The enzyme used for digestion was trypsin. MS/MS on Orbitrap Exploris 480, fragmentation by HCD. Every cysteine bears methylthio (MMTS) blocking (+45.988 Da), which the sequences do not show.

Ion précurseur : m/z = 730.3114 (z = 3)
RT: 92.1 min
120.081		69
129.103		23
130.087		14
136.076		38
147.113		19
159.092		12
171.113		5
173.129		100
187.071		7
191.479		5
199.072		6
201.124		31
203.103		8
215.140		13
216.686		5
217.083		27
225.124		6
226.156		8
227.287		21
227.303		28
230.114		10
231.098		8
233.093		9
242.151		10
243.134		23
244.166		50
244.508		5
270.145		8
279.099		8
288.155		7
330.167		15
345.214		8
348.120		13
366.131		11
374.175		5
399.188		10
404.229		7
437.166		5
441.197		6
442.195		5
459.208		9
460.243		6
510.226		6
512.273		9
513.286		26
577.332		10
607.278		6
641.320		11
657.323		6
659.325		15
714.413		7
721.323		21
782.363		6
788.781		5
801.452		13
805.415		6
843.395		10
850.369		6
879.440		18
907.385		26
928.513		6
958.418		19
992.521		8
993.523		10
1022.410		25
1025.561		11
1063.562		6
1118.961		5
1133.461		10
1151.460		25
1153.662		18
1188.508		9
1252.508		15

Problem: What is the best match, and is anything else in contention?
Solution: {"SLSELEMFTEDGENM(ox)DTPK": 0.99}

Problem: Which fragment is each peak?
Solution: 120.081 -> imm(F), 129.103 -> y1-H2O, 130.087 -> y1-NH3, 147.113 -> y1, 173.129 -> a2, 187.071 -> int(GE), 199.072 -> int(SE-H2O), 201.124 -> b2, 203.103 -> int(TE-CO), 215.140 -> int(EL-CO), 217.083 -> int(SE), 225.124 -> int(EL-H2O), 226.156 -> y2-H2O, 231.098 -> int(TE), 243.134 -> int(EL), 244.166 -> y2, 270.145 -> b3-H2O, 288.155 -> b3, 330.167 -> int(LSE), 345.214 -> y3, 374.175 -> int(LEM), 399.188 -> b4-H2O, 459.208 -> int(SELE), 460.243 -> y4, 512.273 -> b5-H2O, 607.278 -> y5, 641.320 -> b6-H2O, 657.323 -> y6-CH4SO, 659.325 -> b6, 721.323 -> y6, 850.369 -> y7, 907.385 -> y8, 958.418 -> y9-CH4SO, 1022.410 -> y9, 1133.461 -> y10-H2O, 1151.460 -> y10, 1188.508 -> y11-CH4SO, 1252.508 -> y11

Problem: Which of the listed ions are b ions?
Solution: b2, b3 and b6.

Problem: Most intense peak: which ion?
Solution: For m/z 173.129, the assignment is a2: the first 2 residues (SL), charge 1+, minus CO.

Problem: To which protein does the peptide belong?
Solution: Acetyl-CoA carboxylase 1 (ACC1, Q38970), residues 1015 to 1033 (shared; other genes: 3).

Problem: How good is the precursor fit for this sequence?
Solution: Using the theoretical m/z of 730.3135, one obtains an error of -2.9 ppm.